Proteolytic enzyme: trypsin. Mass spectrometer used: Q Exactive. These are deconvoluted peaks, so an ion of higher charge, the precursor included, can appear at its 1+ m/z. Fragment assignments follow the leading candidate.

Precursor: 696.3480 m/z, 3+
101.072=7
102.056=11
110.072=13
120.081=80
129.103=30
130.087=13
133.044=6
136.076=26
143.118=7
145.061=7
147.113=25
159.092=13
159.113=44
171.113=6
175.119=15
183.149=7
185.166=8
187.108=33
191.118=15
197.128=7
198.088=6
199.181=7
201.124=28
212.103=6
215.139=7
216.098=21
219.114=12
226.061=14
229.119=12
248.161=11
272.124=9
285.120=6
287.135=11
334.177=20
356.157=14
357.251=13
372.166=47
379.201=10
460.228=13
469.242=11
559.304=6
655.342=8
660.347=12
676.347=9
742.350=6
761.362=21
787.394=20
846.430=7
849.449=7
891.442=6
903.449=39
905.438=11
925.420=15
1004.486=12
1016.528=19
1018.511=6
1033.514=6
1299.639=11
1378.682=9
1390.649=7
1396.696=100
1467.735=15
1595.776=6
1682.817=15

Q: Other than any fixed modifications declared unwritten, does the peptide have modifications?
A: No.

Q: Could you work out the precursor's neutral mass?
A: Take the m/z, subtract 1.00728, multiply what remains by 3, and you get 2086.022 Da.

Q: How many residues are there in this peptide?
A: It has 20 residues.

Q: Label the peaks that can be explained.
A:
mz,ion
147.11,y_1 +K
248.16,y_2 +T
379.20,y_3 +M
655.34,y_5 +YI
1299.64,y_11
1396.70,y_12 +P
1467.74,y_13 +A
1682.82,y_16 +SGA
187.11,b_2 +SV
334.18,b_3 +F
1595.78,b_16
129.10,y_1-H2O
130.09,y_1-NH3
1378.68,y_12-H2O
159.11,a_2
145.06,internal SG
191.12,internal FA-CO
198.09,internal ASG-H2O
216.10,internal ASG
219.11,internal FA
287.14,internal ASGA
110.07,imm H
120.08,imm F
136.08,imm Y

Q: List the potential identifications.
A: SVFASGAAPTGSYHVYIMTK
Confidence in the match: 99%

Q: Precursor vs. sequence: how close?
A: Error +1.3 ppm vs. calculated m/z 696.3471.

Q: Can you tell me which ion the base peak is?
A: What appears at m/z 1396.696 is y_12, namely the last 12 residues (PTGSYHVYIMTK), charge 1+.